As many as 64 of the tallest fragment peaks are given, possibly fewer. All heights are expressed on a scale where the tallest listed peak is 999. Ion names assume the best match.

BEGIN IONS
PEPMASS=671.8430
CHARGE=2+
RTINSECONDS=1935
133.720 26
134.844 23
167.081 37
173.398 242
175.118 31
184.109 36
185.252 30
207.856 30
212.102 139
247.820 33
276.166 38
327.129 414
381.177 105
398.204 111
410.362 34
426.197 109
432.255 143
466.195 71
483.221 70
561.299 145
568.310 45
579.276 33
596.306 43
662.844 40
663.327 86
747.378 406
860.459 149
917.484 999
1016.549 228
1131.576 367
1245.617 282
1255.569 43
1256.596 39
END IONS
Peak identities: y1+ +R (175.118) | y2+ +T (276.166) | y4+ +GV (432.255) | y5+ +E (561.299) | y6+ +W (747.378) | y7+ +L (860.459) | y8+ +G (917.484) | y9+ +V (1016.549) | y10+ +D (1131.576) | y11+ +N (1245.617) | b2+ +PN (212.102) | b3+ +D (327.129) | b4+ +V (426.197) | b5+ +G (483.221) | b6+ +L (596.306) | b5-NH3+ (466.195) | b6-NH3+ (579.276) | a2+ (184.109) | a4+ (398.204) | a6+ (568.310) | parent-NH3++ (663.327)
Assignment: PNDVGLWEGVTR
Probability: 99%
Modified residues: none
Calculated mass: 1341.6677 Da
Mass error: +2.8 ppm
Intensity explained: 85%
Bond coverage: 10 of 11
From protein: Phage tail sheath protein (FEAC_28460, A0A0D8FR14)
Species: Ferrimicrobium acidiphilum
Residues whose order the peaks leave open: G9-V10

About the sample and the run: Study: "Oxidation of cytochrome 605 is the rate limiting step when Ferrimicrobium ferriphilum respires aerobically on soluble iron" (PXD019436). The sample under study is from Ferrimicrobium acidiphilum DSM 19497. Experimental condition: run type: fraction series; strain: DSM 19497; material: cells; fraction: basic reverse phase fraction 08. The protease here was trypsin. Spectra were recorded on Orbitrap Fusion using HCD fragmentation.